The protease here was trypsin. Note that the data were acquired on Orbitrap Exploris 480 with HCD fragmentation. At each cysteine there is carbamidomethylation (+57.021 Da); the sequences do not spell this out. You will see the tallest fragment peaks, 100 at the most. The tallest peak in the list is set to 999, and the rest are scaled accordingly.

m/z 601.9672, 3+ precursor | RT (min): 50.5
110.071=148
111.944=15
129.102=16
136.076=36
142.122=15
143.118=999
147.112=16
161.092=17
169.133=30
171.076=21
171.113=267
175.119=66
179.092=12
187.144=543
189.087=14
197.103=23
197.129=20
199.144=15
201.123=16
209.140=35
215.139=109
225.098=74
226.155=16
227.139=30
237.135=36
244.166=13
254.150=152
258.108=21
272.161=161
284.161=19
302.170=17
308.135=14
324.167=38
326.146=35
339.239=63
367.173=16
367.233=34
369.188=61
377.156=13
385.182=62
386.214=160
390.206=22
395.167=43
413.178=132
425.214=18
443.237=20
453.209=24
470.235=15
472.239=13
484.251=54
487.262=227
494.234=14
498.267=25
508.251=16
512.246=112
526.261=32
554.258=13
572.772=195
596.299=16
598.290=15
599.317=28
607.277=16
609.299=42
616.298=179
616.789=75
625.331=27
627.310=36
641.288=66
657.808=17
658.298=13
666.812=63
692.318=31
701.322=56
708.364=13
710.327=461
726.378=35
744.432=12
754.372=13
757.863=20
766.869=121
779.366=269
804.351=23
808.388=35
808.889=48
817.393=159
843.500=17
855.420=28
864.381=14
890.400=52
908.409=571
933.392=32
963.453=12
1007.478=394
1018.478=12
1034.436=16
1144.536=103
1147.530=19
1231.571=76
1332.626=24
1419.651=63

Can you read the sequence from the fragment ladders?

Precursor record: m/z 601.9672 | charge 3+ | neutral mass 1802.880 Da.

In the y series, reading runs from the C-terminus and begins at water plus a proton (19.018):
y1 175.119: +156.101 = R
y3 386.214: +211.095 = a gap (could be N + P, in either order)
y4 487.262: +101.048 = T
y5 616.298: +129.036 = E
y6 779.366: +163.068 = Y
y7 908.409: +129.043 = E
y8 1007.478: +99.069 = V
y9 1144.536: +137.058 = H
y10 1231.571: +87.035 = S
y11 1332.626: +101.055 = T
y12 1419.651: +87.025 = S
MH+ minus the last y ion: 384.24 = a stretch of undetermined residues

b ladder as read from the N-terminus, with a proton (1.007) as the base:
b2 171.113: +170.106 = a gap (could be A + V, or G + L/I, in either order)
b3 272.161: +101.048 = T

The complement of y 1419.651 lies 113.08 from b 272.161: L/I

From these steps alone: {170.106}TLSTSHVEYET{211.095}R. Leu and Ile weigh the same, so both are written L.

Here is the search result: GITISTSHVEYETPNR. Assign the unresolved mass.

170.106 Da is GI, whose residues add up to 170.106.
211.095 Da is PN, whose residues add up to 211.096.
Whole peptide: calculated 1802.880 Da, measured 1802.880.

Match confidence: 0.99
Peak annotations:
- 110.07: immonium H
- 136.08: immonium Y
- 143.12: a2
- 161.09: internal-ST-28
- 171.08: internal-ST-18
- 171.11: b2
- 175.12: y1
- 187.14: internal-IT-28
- 189.09: internal-ST
- 197.10: internal-SH-28
- 197.13: internal-IT-18
- 201.12: internal-IS
- 209.14: internal-HV-28
- 215.14: internal-IT
- 225.10: internal-SH
- 237.14: internal-HV
- 244.17: a3
- 254.15: b3-18
- 272.16: b3
- 284.16: internal-TIS-18
- 302.17: internal-TIS
- 308.14: internal-TSH-18
- 324.17: internal-SHV
- 326.15: internal-TSH
- 367.23: b4-18
- 369.19: y3-17
- 386.21: y3
- 390.21: b8-18^2
- 413.18: internal-STSH
- 425.21: internal-TSHV
- 453.21: internal-SHVE
- 470.24: y4-17
- 487.26: y4
- 572.77: y9^2
- 598.29: y5-18
- 607.28: y10-18^2
- 616.30: y5
- 657.81: y11-18^2
- 658.30: y11-17^2
- 666.81: y11^2
- 701.32: y12-18^2
- 710.33: y12^2
- 757.86: y13-18^2
- 766.87: y13^2
- 779.37: y6
- 808.39: y14-18^2
- 808.89: y14-18^2 13C
- 817.39: y14^2
- 890.40: y7-18
- 908.41: y7
- 1007.48: y8
- 1144.54: y9
- 1231.57: y10
- 1332.63: y11
- 1419.65: y12